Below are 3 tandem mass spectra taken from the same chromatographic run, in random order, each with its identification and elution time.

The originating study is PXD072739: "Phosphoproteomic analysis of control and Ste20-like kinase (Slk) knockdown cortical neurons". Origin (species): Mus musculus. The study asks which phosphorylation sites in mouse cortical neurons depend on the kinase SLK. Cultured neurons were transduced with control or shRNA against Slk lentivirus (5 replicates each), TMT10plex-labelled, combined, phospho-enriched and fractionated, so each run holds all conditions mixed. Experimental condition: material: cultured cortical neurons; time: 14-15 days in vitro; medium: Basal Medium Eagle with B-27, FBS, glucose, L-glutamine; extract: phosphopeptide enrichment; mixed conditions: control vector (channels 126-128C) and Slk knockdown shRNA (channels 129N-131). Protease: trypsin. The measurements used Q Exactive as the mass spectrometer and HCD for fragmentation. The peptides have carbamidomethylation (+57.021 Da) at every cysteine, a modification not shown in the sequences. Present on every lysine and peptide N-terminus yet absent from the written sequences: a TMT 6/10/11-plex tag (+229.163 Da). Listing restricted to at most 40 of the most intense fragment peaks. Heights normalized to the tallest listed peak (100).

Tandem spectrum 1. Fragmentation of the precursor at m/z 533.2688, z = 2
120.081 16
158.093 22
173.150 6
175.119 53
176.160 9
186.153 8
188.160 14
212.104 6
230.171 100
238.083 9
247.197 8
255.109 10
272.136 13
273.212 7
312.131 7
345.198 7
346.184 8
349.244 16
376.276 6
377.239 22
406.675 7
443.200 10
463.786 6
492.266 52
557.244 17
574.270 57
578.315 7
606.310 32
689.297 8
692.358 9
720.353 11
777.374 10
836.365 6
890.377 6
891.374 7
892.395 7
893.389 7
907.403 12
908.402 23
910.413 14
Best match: FDNNGNR
Est. probability: 99%
Interpreted peaks:
120.081 16 F immonium
158.093 22 y1-NH3
173.150 6 unassigned
175.119 53 y1
176.160 9 unassigned
186.153 8 unassigned
188.160 14 unassigned
212.104 6 unassigned
230.171 100 intact tag
238.083 9 unassigned
247.197 8 unassigned
255.109 10 unassigned
272.136 13 y2-NH3
273.212 7 unassigned
312.131 7 unassigned
345.198 7 unassigned
346.184 8 y3
349.244 16 a1
376.276 6 unassigned
377.239 22 b1
406.675 7 unassigned
443.200 10 y4-NH3
463.786 6 unassigned
492.266 52 b2
557.244 17 y5-NH3
574.270 57 y5
578.315 7 a3
606.310 32 b3
689.297 8 y6
692.358 9 a4
720.353 11 b4
777.374 10 b5
836.365 6 unassigned
890.377 6 unassigned
891.374 7 unassigned
892.395 7 unassigned
893.389 7 unassigned
907.403 12 unassigned
908.402 23 unassigned
910.413 14 unassigned
RT (min): 54.0

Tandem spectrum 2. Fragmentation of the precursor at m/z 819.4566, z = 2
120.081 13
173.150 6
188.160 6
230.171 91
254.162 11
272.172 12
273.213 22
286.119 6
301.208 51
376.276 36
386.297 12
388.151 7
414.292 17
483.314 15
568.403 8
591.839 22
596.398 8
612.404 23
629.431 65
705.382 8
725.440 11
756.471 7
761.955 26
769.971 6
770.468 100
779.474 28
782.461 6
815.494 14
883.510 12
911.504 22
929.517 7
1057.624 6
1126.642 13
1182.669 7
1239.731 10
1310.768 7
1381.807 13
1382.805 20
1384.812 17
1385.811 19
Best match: AIS[Phospho]LEGEPRK
Est. probability: 99%
Interpreted peaks:
120.081 13 unassigned
173.150 6 unassigned
188.160 6 unassigned
230.171 91 intact tag
254.162 11 int. PR
272.172 12 unassigned
273.213 22 a1
286.119 6 unassigned
301.208 51 b1
376.276 36 y1
386.297 12 a2
388.151 7 unassigned
414.292 17 b2
483.314 15 b3-H3PO4
568.403 8 unassigned
591.839 22 unassigned
596.398 8 b4-H3PO4
612.404 23 y3-NH3
629.431 65 y3
705.382 8 unassigned
725.440 11 b5-H3PO4
756.471 7 unassigned
761.955 26 unassigned
769.971 6 unassigned
770.468 100 parent-H3PO4²⁺
779.474 28 unassigned
782.461 6 b6-H3PO4
815.494 14 y5
883.510 12 unassigned
911.504 22 b7-H3PO4
929.517 7 unassigned
1057.624 6 y7
1126.642 13 y8-H3PO4
1182.669 7 unassigned
1239.731 10 y9-H3PO4
1310.768 7 unassigned
1381.807 13 unassigned
1382.805 20 unassigned
1384.812 17 unassigned
1385.811 19 unassigned
RT (min): 85.9

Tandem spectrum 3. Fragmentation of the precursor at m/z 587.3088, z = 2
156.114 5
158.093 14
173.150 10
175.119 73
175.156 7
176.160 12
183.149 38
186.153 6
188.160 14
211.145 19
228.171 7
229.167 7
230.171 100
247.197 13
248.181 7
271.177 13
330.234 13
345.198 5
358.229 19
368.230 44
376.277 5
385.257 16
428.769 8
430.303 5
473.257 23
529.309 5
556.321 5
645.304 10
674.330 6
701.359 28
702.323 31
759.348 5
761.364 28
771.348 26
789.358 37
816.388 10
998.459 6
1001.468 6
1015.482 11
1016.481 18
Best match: QDDGGSPIR
Est. probability: 99%
Interpreted peaks:
156.114 5 unassigned
158.093 14 y1-NH3
173.150 10 unassigned
175.119 73 y1
175.156 7 unassigned
176.160 12 unassigned
183.149 38 int. PI-CO
186.153 6 unassigned
188.160 14 unassigned
211.145 19 int. PI
228.171 7 unassigned
229.167 7 unassigned
230.171 100 intact tag
247.197 13 unassigned
248.181 7 unassigned
271.177 13 y2-NH3
330.234 13 a1
345.198 5 unassigned
358.229 19 b1
368.230 44 y3-NH3
376.277 5 unassigned
385.257 16 y3
428.769 8 unassigned
430.303 5 unassigned
473.257 23 b2
529.309 5 y5
556.321 5 unassigned
645.304 10 b4
674.330 6 a5
701.359 28 y7
702.323 31 b5
759.348 5 unassigned
761.364 28 a6
771.348 26 b6-H2O
789.358 37 b6
816.388 10 y8
998.459 6 unassigned
1001.468 6 unassigned
1015.482 11 unassigned
1016.481 18 unassigned
RT (min): 55.7